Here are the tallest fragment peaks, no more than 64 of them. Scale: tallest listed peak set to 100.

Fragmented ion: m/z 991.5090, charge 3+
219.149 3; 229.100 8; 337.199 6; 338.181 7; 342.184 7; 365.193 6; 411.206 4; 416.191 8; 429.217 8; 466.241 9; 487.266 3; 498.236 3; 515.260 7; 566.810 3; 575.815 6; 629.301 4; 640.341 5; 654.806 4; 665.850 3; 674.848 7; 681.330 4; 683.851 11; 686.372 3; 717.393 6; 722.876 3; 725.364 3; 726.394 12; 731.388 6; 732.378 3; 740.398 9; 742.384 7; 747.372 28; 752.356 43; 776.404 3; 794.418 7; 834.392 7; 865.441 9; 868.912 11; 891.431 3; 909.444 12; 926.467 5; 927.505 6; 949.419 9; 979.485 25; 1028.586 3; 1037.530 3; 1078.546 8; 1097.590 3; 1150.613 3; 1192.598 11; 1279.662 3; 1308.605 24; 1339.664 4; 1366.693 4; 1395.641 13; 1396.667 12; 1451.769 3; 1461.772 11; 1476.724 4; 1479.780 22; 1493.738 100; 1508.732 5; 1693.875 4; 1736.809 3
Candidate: GLGHTGGTLDKLESIPGFNVNLPTSEYR 0.99
Elemental formula: C131H206N36O43 | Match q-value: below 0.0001 | Protein: thymidine phosphorylase (pdp, Q1D0H5) | Position in protein: 113-140 | Species: Myxococcus xanthus
What each peak is: y2 (338.181), y6 (752.356), y7 (865.441), y8 (979.485), y9 (1078.546), y10 (1192.598), y11 (1339.664), y13 (1493.738), y13^2 (747.372), b4 (365.193), b5 (466.241), b8 (681.330), b9 (794.418), b10 (909.444), b11 (1037.530), b12 (1150.613), b12^2 (575.815), b13 (1279.662), b13^2 (640.341), b14 (1366.693), b14^2 (683.851), b15 (1479.780), b15^2 (740.398), y13-NH3 (1476.724), b9-H2O (776.404), b10-H2O (891.431), b12-H2O^2 (566.810), b14-H2O^2 (674.848), b15-H2O (1461.772), b15-H2O^2 (731.388), a4 (337.199), PGFN internal (416.191), PGFNV internal (515.260), PGFNVN internal (629.301)
Likely also present: FVPMLSPYVDGELSSGER, charge 2, m/z 991.98; its peaks: y8 (834.392), y9 (949.419), y12 (1308.605), y13 (1395.641), y14 (1508.732), y16 (1736.809)

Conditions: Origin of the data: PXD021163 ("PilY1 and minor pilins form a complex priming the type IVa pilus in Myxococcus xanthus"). The sample material stems from Myxococcus xanthus DK 1622. Experimental condition: strain: DK1622 derivative. Proteins were digested with trypsin. Data were collected on Q Exactive.